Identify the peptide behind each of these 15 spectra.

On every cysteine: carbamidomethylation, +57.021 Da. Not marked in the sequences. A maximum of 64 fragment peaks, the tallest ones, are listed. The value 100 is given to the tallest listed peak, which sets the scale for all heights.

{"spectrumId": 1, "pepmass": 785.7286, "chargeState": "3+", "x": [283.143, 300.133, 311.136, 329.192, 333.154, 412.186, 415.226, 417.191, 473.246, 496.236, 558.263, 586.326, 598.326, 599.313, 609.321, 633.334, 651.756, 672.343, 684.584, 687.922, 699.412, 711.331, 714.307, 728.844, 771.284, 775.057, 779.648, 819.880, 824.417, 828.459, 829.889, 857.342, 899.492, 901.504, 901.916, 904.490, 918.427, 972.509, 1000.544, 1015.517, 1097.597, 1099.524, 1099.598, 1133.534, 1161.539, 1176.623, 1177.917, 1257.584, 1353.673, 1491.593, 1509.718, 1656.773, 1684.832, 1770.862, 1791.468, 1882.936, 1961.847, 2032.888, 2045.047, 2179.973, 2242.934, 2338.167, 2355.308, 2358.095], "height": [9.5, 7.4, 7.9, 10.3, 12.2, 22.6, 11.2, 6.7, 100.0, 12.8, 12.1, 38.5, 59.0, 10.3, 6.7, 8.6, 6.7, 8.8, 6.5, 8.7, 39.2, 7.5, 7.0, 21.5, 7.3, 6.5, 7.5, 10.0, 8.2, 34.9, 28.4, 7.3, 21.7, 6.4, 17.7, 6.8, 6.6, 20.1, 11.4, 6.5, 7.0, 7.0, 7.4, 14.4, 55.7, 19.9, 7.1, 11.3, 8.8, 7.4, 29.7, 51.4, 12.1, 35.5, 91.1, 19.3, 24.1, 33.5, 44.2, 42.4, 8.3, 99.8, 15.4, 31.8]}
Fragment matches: y3+ +PGR = 329.19, y5+ +GS = 473.25, y6+ +L = 586.33, y7+ +L = 699.41, y8+ +E = 828.46, y9+ +A = 899.49, y10+ +T = 1000.54, y11+ +P = 1097.60, y18++ = 972.51, y19+ +T = 2045.05, b2+ +FY = 311.14, b3+ +T = 412.19, b5+ +FL = 672.34, b9+ = 1161.54, b12++ +PPT = 728.84, b14+ +AE = 1656.77, b16+ +LL = 1882.94, y12-H2O+ = 1176.62, b13-H2O+ = 1509.72, b14-H2O++ = 819.88, a2+ = 283.14, int PPTAE = 496.24, int PPTAEL = 609.32
First choice: FYTFLKNSCPPTAELLGSPGR
Probability: 0.99

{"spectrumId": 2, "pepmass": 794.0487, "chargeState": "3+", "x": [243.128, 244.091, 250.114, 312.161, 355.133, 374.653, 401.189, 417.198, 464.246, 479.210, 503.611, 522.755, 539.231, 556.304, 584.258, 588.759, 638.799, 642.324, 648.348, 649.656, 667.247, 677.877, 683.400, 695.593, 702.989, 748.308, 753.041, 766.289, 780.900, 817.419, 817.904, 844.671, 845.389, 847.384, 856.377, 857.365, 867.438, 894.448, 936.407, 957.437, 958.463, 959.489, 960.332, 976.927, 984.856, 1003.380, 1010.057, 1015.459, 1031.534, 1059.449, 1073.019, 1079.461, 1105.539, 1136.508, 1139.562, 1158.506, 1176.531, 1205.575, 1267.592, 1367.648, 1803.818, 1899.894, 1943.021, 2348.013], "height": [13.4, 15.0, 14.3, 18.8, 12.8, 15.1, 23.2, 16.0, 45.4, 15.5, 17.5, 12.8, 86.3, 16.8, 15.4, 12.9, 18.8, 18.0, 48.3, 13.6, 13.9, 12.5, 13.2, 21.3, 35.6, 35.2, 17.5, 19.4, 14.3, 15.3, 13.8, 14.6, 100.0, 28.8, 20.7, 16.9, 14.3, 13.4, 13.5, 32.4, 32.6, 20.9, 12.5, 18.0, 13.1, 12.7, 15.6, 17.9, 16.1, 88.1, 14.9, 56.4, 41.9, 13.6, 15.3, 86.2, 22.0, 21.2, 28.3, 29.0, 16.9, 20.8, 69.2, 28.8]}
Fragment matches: y4+ = 464.25, y7+ +YSM = 845.39, y8+ +I = 958.46, y9+ +F = 1105.54, b7+ = 748.31, b7++ = 374.65, b10++ +LES = 539.23, b11+ +V = 1176.53, b11++ = 588.76, b10-H2O+ = 1059.45, b11-H2O+ = 1158.51, int GDA = 244.09
First choice: HTHEGDALESVVFIYSMPGYK
Probability: 0.90

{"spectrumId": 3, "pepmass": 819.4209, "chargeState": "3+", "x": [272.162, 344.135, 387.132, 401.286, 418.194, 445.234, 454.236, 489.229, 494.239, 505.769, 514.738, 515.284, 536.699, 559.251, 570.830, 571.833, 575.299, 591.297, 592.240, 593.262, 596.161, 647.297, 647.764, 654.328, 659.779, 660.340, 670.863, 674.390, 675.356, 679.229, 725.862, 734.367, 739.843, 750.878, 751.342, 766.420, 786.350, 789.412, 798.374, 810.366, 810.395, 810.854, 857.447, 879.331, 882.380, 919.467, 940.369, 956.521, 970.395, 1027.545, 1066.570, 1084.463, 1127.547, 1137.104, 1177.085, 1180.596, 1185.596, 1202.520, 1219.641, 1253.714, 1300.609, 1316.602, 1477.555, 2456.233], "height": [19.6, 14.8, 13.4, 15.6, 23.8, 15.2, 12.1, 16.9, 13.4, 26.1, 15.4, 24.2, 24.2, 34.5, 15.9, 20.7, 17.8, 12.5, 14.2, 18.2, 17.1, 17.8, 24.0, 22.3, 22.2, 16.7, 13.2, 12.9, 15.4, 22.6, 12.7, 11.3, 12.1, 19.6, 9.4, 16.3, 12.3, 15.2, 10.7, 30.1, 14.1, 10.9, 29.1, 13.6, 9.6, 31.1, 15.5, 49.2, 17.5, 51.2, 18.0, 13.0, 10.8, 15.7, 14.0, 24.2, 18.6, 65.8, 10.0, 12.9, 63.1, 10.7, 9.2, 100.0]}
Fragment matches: y4+ = 454.24, y7+ +FQK = 857.45, y8+ +V = 956.52, y9+ +A = 1027.55, y10++ +I = 570.83, y11+ +L = 1253.71, b8++ = 494.24, b11+ +ESL = 1316.60, b13++ +IA = 750.88, y9-NH3++ = 505.77, b10-H2O++ = 593.26
First choice: PTETERCIESLIAVFQKYSGK
Probability: 0.90

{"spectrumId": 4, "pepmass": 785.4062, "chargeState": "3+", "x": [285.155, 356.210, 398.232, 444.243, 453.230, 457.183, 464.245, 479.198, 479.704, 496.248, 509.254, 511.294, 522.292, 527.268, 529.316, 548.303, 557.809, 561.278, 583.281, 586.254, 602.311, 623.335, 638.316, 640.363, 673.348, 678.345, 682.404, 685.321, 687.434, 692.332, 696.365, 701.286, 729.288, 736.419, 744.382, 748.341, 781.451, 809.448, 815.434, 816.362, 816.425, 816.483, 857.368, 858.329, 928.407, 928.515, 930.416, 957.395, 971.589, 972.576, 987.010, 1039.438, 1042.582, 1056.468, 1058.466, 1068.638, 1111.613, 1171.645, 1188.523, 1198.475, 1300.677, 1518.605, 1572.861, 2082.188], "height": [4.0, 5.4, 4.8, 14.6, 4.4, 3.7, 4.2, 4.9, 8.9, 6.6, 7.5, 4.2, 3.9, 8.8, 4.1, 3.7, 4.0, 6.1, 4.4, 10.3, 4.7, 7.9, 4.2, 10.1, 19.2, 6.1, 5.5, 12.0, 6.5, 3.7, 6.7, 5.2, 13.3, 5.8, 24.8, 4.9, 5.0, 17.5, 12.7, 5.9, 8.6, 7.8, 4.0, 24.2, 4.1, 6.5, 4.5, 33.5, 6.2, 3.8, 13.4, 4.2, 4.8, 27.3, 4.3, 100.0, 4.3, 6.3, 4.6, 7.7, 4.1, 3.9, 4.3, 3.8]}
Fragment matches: y6+ = 687.43, y9+ +GVQ = 971.59, y10+ +P = 1068.64, b7+ = 729.29, b8+ +E = 858.33, b9+ +V = 957.40, b10+ +V = 1056.47, b10-NH3+ = 1039.44, a7+ = 701.29, int GVQ = 285.16, int PGVQN = 496.25, int PGVQNS = 583.28, int PMEEV = 586.25, int PMEEVV = 685.32
First choice: AQGDPMEEVVMVPGVQNSLLLK
Probability: 0.90

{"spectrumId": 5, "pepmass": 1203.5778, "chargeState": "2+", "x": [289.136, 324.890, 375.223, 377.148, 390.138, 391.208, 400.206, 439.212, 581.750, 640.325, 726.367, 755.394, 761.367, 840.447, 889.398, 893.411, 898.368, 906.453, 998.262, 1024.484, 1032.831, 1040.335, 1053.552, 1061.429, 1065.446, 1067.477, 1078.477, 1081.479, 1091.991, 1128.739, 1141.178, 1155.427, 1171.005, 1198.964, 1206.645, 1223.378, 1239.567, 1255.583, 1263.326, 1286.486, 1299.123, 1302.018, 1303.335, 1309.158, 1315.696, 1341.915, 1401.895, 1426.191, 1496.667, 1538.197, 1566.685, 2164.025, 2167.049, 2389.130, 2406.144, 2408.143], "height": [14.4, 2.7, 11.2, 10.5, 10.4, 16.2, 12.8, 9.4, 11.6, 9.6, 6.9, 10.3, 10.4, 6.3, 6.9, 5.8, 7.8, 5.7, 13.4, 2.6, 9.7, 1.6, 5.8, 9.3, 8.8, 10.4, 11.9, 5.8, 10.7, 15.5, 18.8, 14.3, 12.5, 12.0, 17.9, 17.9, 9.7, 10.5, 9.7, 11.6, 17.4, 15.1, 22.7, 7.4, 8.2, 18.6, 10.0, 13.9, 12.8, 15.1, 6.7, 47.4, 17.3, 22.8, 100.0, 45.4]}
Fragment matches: y3+ +VEK = 375.22, y7+ = 761.37, y13+ = 1566.69, y19+ = 2164.03, b6+ = 640.33, b8+ +SL = 840.45, b10-NH3+ = 1067.48, precursor+ = 2406.14
First choice: IEPNSVSLEDWLDFSNANVEK
Probability: 0.90

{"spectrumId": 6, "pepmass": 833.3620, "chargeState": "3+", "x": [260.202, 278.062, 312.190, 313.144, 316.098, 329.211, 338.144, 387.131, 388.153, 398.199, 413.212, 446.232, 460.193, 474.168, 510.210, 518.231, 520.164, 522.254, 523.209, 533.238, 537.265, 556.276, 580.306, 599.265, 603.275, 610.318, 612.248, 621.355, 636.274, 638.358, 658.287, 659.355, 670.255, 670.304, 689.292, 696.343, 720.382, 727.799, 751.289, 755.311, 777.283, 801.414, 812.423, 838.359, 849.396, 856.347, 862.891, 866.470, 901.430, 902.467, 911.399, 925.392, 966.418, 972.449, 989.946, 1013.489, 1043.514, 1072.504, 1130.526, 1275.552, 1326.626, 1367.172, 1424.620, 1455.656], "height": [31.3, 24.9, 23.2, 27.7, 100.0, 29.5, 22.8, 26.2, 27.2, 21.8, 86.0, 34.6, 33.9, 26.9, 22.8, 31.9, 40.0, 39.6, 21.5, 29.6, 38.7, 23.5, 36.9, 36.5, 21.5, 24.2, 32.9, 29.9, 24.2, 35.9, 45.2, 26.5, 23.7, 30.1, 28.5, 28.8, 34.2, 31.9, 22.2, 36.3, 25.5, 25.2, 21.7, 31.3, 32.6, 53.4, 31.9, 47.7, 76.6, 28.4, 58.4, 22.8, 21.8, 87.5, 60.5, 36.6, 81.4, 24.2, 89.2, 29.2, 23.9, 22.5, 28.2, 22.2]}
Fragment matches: y3+ +HEK = 413.21, y7+ = 901.43, y8+ +A = 972.45, y9+ +A = 1043.51, y9++ = 522.25, y10+ +S = 1130.53, y12+ +MY = 1424.62, y18++ = 989.95, b5+ = 520.16, y11-H2O+ = 1275.55, b3-H2O+ = 316.10, b4-H2O+ = 387.13, b7-H2O+ = 670.26, b9-H2O+ = 856.35
First choice: MSDADPASVEAMYSAASQCLHEK
Probability: 0.90

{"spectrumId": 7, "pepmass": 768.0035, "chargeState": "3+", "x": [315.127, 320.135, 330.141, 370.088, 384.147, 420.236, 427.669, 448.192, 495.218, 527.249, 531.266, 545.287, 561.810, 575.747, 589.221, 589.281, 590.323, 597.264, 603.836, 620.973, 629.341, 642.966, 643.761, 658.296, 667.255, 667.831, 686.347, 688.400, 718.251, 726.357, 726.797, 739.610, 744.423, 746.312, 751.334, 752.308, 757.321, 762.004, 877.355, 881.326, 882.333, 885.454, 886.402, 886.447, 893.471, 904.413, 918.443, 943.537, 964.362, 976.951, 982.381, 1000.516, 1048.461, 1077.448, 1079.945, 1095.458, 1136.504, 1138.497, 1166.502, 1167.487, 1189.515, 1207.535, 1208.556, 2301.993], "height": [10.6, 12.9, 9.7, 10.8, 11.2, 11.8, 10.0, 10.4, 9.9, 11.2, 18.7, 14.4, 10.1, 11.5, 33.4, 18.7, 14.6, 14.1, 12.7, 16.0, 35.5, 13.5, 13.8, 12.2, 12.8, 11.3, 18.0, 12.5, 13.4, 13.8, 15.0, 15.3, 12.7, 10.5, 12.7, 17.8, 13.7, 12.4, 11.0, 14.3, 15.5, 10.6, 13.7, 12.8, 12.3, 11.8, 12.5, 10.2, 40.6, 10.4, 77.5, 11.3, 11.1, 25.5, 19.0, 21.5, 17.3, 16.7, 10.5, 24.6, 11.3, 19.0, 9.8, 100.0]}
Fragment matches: y6+ = 686.35, y8+ +TM = 918.44, y10+ +MS = 1136.50, y11+ +A = 1207.54, b5+ = 589.22, b7+ +YE = 881.33, b8+ +T = 982.38, b9+ +I = 1095.46, b10+ +A = 1166.50, b15++ = 877.36, y11-H2O+ = 1189.52, b8-H2O+ = 964.36, b9-H2O+ = 1077.45, a10+ = 1138.50, precursor-H2O+++ = 762.00, precursor+ = 2301.99, b7+ 13C = 882.33
First choice: SRDDDYETIAMSTMHTDVSK
Probability: 0.90

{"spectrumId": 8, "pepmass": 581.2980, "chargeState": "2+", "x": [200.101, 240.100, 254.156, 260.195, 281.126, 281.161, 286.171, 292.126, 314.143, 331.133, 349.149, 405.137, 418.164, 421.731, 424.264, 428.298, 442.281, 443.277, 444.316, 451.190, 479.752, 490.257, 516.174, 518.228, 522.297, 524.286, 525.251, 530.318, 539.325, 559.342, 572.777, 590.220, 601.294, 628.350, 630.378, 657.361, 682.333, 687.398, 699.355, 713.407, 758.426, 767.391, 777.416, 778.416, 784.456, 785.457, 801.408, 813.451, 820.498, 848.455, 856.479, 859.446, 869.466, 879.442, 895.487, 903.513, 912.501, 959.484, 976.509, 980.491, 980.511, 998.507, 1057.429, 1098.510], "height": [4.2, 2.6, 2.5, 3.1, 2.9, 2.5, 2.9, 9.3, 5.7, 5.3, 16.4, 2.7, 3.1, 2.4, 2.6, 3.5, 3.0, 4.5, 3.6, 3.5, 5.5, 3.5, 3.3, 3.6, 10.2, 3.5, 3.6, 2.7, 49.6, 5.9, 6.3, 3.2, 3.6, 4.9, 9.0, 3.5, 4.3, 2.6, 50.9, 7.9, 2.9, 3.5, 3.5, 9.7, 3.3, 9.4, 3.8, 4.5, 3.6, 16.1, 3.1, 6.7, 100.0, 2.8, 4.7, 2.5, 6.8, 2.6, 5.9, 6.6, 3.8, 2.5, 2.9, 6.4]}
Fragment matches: y2+ +LK = 260.20, y4+ +AL = 444.32, y5+ +D = 559.34, y6+ +A = 630.38, y7+ +M[Oxidation] = 777.42, y8+ +A = 848.46, y9+ +Q = 976.51, y10++ +A = 524.29, b3+ +NAQ = 314.14, y8-CH4SO+ = 784.46, y9-NH3+ = 959.48, y9-H2O++ = 479.75, precursor-NH3++ = 572.78
First choice: NAQAM[Oxidation]ADALLK
Probability: 0.90

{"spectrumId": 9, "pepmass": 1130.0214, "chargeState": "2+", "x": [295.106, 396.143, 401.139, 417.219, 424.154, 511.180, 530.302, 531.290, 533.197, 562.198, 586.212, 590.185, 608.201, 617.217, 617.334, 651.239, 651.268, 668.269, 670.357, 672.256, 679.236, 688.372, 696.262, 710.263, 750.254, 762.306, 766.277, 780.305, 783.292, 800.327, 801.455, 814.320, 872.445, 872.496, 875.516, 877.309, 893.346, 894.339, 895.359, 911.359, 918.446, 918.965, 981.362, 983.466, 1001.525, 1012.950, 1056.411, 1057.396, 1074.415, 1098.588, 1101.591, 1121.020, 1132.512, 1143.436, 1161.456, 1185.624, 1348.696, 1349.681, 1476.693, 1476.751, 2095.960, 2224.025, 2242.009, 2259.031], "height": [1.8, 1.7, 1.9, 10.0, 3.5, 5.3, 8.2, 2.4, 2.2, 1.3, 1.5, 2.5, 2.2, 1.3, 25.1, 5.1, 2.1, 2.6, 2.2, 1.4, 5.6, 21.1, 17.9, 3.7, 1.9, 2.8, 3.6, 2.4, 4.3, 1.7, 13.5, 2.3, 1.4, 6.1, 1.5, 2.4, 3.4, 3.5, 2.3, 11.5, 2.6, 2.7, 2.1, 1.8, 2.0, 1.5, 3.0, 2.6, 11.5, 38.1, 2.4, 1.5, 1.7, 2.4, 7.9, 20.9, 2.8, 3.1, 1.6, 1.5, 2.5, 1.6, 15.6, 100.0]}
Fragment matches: y3+ +QNR = 417.22, y4+ +I = 530.30, y5+ +S = 617.33, y6+ +A = 688.37, y7+ +L = 801.46, y8+ +A = 872.50, y9+ +E = 1001.53, y10+ +P = 1098.59, y11+ +S = 1185.62, y12+ +Y = 1348.70, y13+ +Q = 1476.75, y17++ = 918.45, y19+ +ME = 2095.96, b2+ +YM = 295.11, b3+ +E = 424.15, b4+ +S = 511.18, b6+ +NA = 696.26, b7+ +S = 783.29, b8+ +Q = 911.36, b9+ +Y = 1074.42, b10+ +S = 1161.46, y6-H2O+ = 670.36, b5-NH3+ = 608.20, b6-NH3+ = 679.24, b7-NH3+ = 766.28, b8-H2O+ = 893.35, b8-NH3+ = 894.34, b9-H2O+ = 1056.41, b9-NH3+ = 1057.40, b10-H2O+ = 1143.44, a6+ = 668.27, precursor-H2O++ = 1121.02, precursor+ = 2259.03
First choice: YMESNASQYSPEALASIQNR
Probability: 0.99

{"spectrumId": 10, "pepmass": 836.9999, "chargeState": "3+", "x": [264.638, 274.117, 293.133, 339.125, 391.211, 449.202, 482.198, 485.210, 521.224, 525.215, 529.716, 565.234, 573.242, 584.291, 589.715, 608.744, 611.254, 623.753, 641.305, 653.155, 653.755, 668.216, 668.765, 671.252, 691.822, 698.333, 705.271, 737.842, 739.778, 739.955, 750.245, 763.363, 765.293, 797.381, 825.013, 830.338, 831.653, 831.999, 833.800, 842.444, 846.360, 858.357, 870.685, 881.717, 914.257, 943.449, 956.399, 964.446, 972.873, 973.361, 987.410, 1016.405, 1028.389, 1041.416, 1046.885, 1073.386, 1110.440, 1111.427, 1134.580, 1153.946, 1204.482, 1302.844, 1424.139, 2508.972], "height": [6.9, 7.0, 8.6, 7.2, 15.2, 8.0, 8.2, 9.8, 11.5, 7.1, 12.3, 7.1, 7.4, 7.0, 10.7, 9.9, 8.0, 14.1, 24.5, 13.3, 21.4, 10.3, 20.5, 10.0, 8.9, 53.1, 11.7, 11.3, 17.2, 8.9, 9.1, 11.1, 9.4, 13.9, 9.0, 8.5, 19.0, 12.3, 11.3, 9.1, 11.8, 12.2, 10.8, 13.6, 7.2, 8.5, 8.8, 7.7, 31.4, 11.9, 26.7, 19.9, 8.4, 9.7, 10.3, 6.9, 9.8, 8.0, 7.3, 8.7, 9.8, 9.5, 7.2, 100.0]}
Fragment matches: y5+ = 584.29, y6+ +G = 641.31, y7+ +G = 698.33, y8+ +C = 858.36, y9+ +E = 987.41, y10++ +A = 529.72, y11++ +S = 573.24, y18++ = 972.87, y19++ +S = 1016.41, y20+++ +W = 739.96, b5+ = 565.23, b8+ +HGS = 846.36, b11+ +WGD = 1204.48, y9-H2O++ = 485.21, y10-NH3+ = 1041.42, b3-H2O+ = 274.12, precursor+ = 2508.97
First choice: GFSWSHGSWGDCSAECGGGHQSR
Probability: 0.99

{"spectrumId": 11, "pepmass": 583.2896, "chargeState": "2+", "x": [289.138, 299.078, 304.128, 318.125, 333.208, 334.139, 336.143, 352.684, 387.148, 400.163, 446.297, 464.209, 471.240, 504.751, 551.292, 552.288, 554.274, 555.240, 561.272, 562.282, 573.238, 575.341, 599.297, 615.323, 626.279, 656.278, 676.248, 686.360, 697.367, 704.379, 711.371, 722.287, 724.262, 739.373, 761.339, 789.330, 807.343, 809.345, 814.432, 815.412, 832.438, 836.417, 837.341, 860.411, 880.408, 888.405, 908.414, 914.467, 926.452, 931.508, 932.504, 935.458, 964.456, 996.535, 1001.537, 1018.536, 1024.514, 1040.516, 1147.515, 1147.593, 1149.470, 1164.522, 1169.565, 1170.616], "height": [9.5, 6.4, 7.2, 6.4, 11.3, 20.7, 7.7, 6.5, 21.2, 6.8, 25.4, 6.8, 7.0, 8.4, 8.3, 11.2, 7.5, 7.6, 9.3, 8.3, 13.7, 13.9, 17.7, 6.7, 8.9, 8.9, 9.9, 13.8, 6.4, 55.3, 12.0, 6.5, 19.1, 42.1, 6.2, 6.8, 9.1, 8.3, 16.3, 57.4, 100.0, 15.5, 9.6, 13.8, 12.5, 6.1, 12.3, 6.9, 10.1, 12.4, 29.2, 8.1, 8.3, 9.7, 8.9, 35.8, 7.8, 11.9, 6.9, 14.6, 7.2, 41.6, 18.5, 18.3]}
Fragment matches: y3+ +VSK = 333.21, y4+ +I = 446.30, y5+ +E = 575.34, y6+ +E = 704.38, y7+ +Q = 832.44, y8+ +V = 931.51, y9+ +S = 1018.54, b3+ +M[Oxidation]SV = 334.14, y6-H2O+ = 686.36, y7-H2O+ = 814.43, y7-NH3+ = 815.41, y8-NH3+ = 914.47, b5-H2O+ = 573.24, precursor-CH4SO++ = 551.29, int QEE = 387.15, int EEIV = 471.24
First choice: M[Oxidation]SVQEEIVSK
Probability: 0.99

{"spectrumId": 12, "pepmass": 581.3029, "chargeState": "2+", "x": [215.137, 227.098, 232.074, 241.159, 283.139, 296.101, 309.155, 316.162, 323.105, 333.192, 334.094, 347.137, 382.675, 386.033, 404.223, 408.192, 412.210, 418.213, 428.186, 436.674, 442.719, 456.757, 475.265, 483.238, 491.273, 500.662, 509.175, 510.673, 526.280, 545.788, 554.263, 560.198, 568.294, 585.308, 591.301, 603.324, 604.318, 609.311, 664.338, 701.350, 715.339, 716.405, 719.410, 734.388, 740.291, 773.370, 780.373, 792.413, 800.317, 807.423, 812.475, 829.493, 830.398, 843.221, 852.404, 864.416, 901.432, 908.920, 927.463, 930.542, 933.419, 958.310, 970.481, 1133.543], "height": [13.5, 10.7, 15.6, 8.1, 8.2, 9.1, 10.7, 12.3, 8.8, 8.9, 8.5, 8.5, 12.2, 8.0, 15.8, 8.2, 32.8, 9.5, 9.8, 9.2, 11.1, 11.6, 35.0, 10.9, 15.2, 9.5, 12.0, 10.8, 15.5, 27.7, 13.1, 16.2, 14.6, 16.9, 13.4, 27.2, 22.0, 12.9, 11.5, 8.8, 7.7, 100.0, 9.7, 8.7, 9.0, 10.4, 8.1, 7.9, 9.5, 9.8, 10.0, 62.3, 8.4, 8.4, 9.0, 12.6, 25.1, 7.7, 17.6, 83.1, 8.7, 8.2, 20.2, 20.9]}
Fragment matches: y2+ +WK = 333.19, y3+ +A = 404.22, y4+ +A = 475.27, y5+ +Q = 603.32, y6+ +I = 716.41, y7+ +I = 829.49, y8+ +T = 930.54, y9++ +C = 545.79, b2+ +AC = 232.07, y2-NH3+ = 316.16, y7-NH3+ = 812.48
First choice: ACTIIQAAWK
Probability: 0.99

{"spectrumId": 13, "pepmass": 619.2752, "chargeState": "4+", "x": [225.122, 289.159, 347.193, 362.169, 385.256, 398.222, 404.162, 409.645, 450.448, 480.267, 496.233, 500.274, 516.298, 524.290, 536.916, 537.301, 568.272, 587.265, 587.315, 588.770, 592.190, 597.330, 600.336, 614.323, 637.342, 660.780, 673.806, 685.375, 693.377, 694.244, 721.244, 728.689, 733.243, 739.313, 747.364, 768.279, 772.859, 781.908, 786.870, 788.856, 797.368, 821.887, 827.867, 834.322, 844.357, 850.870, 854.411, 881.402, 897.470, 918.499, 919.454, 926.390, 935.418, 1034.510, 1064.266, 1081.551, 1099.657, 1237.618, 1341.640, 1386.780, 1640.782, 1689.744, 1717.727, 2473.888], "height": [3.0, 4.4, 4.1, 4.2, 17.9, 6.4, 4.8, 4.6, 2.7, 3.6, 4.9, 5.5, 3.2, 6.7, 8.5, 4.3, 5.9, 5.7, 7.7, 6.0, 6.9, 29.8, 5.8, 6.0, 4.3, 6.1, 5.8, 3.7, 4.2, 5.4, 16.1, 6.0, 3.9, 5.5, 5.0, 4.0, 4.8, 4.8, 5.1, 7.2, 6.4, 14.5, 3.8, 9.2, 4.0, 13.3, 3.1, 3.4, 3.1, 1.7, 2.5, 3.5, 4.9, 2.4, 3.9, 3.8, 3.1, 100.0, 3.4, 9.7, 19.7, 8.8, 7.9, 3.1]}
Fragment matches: y3+ +LPR = 385.26, y4+ +D = 500.27, y5+ +P = 597.33, y12+++ = 496.23, y14+ +PG = 1640.78, b4+ = 592.19, b5+ +E = 721.24, b6+ +L = 834.32, b14+ = 1717.73, b14-NH3++ = 850.87
First choice: DRCCELPGLRDEESCPDLPR
Probability: 0.90

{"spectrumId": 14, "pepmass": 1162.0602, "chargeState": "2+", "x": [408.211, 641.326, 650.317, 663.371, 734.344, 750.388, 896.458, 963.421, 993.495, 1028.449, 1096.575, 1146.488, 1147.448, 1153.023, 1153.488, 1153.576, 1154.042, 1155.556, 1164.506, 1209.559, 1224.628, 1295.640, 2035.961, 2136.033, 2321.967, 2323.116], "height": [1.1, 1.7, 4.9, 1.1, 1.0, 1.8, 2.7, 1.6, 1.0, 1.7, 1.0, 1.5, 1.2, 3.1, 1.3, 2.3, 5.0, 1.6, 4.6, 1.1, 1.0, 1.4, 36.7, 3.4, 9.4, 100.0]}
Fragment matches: y5+ = 650.32, y7+ +FV = 896.46, y9+ +SL = 1096.58, y10+ +Q = 1224.63, y18+ = 2035.96, b7+ = 641.33, b10+ +EEE = 1028.45, precursor+ = 2323.12
First choice: STVPANAEEEAQSLFVTECIK
Probability: 0.90

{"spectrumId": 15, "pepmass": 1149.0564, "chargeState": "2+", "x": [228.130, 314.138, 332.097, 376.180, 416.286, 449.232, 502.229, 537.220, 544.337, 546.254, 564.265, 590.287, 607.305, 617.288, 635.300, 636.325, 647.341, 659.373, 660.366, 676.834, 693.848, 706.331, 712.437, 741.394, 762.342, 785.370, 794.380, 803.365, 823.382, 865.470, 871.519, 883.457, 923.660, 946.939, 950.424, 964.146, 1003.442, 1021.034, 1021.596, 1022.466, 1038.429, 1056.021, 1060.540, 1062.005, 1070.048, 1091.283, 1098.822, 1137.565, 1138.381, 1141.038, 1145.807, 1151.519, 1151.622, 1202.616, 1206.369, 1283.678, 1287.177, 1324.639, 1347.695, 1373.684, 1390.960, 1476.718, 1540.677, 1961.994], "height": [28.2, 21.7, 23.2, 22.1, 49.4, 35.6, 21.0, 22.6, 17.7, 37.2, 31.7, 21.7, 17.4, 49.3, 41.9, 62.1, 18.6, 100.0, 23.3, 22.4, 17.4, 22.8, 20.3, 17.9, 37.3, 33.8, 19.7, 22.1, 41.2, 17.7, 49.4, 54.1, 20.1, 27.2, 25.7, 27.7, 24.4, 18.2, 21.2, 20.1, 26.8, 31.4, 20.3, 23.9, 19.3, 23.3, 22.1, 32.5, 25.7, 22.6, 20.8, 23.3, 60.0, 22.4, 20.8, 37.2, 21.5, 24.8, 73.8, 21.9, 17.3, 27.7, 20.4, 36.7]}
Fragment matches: y4+ = 416.29, y5+ +Q = 544.34, y6+ +D = 659.37, y8+ +LV = 871.52, y12+ = 1347.70, y13+ +E = 1476.72, b4+ = 449.23, b5+ +D = 564.27, b6+ +A = 635.30, b8+ +WE = 950.42, y12-CH4SO+ = 1283.68, y14-NH3++ = 823.38, b5-H2O+ = 546.25, b6-H2O+ = 617.29, b7-H2O+ = 803.37, b9-H2O+ = 1003.44, a6+ = 607.31
First choice: STFLDAWEAM[Oxidation]EELVDQGLVK
Probability: 0.90

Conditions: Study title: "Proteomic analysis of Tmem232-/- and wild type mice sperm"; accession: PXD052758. Organism of origin: Mus musculus. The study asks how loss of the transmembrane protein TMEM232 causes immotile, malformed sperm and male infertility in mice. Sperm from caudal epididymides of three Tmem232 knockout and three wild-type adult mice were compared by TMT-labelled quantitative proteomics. The enzyme used for digestion was trypsin. Tandem mass spectra were obtained on timsTOF Pro. Processing: isotope clusters collapsed and converted to charge 1; other peaks left as measured.